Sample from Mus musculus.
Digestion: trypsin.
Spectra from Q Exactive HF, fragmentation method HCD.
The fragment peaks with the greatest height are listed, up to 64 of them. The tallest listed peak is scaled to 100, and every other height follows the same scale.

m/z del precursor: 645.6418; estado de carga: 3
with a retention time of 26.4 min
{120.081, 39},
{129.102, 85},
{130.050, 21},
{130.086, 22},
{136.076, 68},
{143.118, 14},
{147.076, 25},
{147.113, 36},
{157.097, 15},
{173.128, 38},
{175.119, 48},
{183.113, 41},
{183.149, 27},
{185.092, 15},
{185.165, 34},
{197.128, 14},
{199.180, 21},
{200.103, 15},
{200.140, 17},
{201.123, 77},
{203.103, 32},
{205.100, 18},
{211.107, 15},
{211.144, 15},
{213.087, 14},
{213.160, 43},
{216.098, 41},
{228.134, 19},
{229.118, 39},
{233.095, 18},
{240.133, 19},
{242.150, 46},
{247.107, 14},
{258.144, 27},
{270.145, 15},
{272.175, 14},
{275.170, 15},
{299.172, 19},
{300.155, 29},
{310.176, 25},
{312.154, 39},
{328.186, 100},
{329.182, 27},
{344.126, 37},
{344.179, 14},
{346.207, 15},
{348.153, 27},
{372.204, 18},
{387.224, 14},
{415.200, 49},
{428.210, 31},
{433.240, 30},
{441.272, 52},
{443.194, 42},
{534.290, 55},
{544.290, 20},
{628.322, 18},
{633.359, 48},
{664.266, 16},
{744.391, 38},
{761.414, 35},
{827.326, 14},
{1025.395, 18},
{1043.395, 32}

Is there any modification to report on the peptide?
The answer is no.

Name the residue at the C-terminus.
K (lysine).

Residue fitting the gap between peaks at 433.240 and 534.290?
Taking the difference yields 101.050, in agreement with threonine (T), residue mass 101.048.

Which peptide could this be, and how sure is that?
EVSDHNYESIQVTSAQK
Confidence: confident, 99%

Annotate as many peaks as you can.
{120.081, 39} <?>,
{129.102, 85} <y1-H2O>,
{130.050, 21} <?>,
{130.086, 22} <y1-NH3>,
{136.076, 68} <Y immonium>,
{143.118, 14} <?>,
{147.076, 25} <?>,
{147.113, 36} <y1>,
{157.097, 15} <?>,
{173.128, 38} <?>,
{175.119, 48} <?>,
{183.113, 41} <?>,
{183.149, 27} <?>,
{185.092, 15} <?>,
{185.165, 34} <?>,
{197.128, 14} <?>,
{199.180, 21} <?>,
{200.103, 15} <?>,
{200.140, 17} <?>,
{201.123, 77} <a2>,
{203.103, 32} <?>,
{205.100, 18} <?>,
{211.107, 15} <b2-H2O>,
{211.144, 15} <?>,
{213.087, 14} <?>,
{213.160, 43} <?>,
{216.098, 41} <?>,
{228.134, 19} <?>,
{229.118, 39} <b2>,
{233.095, 18} <?>,
{240.133, 19} <?>,
{242.150, 46} <?>,
{247.107, 14} <?>,
{258.144, 27} <y2-NH3>,
{270.145, 15} <?>,
{272.175, 14} <?>,
{275.170, 15} <y2>,
{299.172, 19} <?>,
{300.155, 29} <?>,
{310.176, 25} <?>,
{312.154, 39} <?>,
{328.186, 100} <?>,
{329.182, 27} <y3-NH3>,
{344.126, 37} <?>,
{344.179, 14} <?>,
{346.207, 15} <y3>,
{348.153, 27} <?>,
{372.204, 18} <y7-H2O^2>,
{387.224, 14} <?>,
{415.200, 49} <?>,
{428.210, 31} <?>,
{433.240, 30} <y4>,
{441.272, 52} <?>,
{443.194, 42} <?>,
{534.290, 55} <y5>,
{544.290, 20} <?>,
{628.322, 18} <?>,
{633.359, 48} <y6>,
{664.266, 16} <b6-H2O>,
{744.391, 38} <y7-NH3>,
{761.414, 35} <y7>,
{827.326, 14} <b7-H2O>,
{1025.395, 18} <?>,
{1043.395, 32} <b9-H2O>

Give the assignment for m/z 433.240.
Identity of m/z 433.240: y4 - the last 4 residues (SAQK), charge 1+.

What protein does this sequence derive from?
Delta(3,5)-Delta(2,4)-dienoyl-CoA isomerase, mitochondrial (Ech1, O35459), residues 48 to 64.